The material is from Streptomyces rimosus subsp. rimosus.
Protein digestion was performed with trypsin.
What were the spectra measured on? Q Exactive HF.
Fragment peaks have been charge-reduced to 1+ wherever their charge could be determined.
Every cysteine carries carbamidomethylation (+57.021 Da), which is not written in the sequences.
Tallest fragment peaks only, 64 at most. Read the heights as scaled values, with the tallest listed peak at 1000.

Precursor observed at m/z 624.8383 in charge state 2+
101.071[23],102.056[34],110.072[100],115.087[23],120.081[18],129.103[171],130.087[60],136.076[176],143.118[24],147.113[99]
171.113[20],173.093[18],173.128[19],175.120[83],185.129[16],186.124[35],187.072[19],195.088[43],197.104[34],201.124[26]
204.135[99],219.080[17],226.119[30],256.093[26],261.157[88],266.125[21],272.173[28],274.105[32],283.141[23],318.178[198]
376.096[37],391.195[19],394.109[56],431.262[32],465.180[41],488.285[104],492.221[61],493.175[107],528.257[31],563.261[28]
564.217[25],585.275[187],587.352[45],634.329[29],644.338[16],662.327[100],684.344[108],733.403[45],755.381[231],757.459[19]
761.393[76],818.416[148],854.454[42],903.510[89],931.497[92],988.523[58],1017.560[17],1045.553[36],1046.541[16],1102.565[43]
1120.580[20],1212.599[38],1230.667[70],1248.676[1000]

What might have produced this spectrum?
GRYDAVVGLGGGK (confident)

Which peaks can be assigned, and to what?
[(147.11, "y1"), (204.14, "y2"), (261.16, "y3"), (318.18, "y4"), (431.26, "y5"), (488.29, "y6"), (587.35, "y7"), (757.46, "y9"), (492.22, "b4"), (563.26, "b5"), (662.33, "b6"), (761.39, "b7"), (818.42, "b8"), (931.50, "b9"), (988.52, "b10"), (1045.55, "b11"), (1102.57, "b12"), (129.10, "y1-H2O"), (130.09, "y1-NH3"), (186.12, "y2-H2O"), (197.10, "b2-NH3"), (634.33, "a6"), (733.40, "a7"), (903.51, "a9"), (1248.68, "prec"), (136.08, "Imm-Y")]

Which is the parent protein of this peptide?
Glycerol-1-phosphate dehydrogenase (NAD(P)+) (egsA, A0ABY3YUK8), residues 85 to 97.

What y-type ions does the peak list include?
y1, y2, y3, y4, y5, y6, y7 and y9.

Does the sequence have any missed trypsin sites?
1, on the C-terminal side of R2.